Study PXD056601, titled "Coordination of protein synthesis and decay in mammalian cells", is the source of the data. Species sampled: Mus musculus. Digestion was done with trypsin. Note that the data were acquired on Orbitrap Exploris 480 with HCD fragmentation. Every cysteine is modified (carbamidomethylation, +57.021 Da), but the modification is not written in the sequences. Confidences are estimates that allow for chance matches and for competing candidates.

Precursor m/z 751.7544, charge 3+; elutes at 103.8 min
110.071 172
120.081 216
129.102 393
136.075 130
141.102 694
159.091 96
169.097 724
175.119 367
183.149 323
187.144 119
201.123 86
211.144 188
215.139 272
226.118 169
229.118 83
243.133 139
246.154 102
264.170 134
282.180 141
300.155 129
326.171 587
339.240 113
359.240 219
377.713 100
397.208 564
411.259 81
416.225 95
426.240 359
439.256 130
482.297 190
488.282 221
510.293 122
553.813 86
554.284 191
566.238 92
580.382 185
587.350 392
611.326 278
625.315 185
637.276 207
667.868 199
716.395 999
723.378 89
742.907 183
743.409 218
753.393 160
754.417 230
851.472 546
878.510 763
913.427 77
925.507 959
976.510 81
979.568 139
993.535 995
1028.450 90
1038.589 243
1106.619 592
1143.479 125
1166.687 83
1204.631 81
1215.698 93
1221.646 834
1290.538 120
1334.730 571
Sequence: IEGLDIHFIHVKPPQLPSGR
ID confidence: 90%
Mods: none
Formula: C104H165N29O27
Calculated mass: 2252.2430 Da
Mass error: -0.7 ppm
Share of listed intensity explained: 16%
Protein's organism: Mus musculus
Residues whose order the peaks leave open: I1-E2, L4-I9, H10-V11, P14-L16, P17-G19
Peak identities: 175.119 = y1 | 416.225 = y4 | 754.417 = y7 | 377.713 = y7²⁺ | 851.472 = y8 | 426.240 = y8²⁺ | 979.568 = y9 | 1215.698 = y11 | 243.133 = b2 | 300.155 = b3 | 215.139 = a2 | 110.071 = immonium H | 120.081 = immonium F
Probably co-isolated: APLDLDKYVEIAR (2+, m/z 751.91): 169.097 = b2 | 246.154 = y2 | 282.180 = b3 | 359.240 = y3 | 397.208 = b4 | 488.282 = y4 | 510.293 = b5 | 587.350 = y5 | 625.315 = b6 | 878.510 = y7 | 993.535 = y8 | 1106.619 = y9 | 1221.646 = y10 | 1334.730 = y11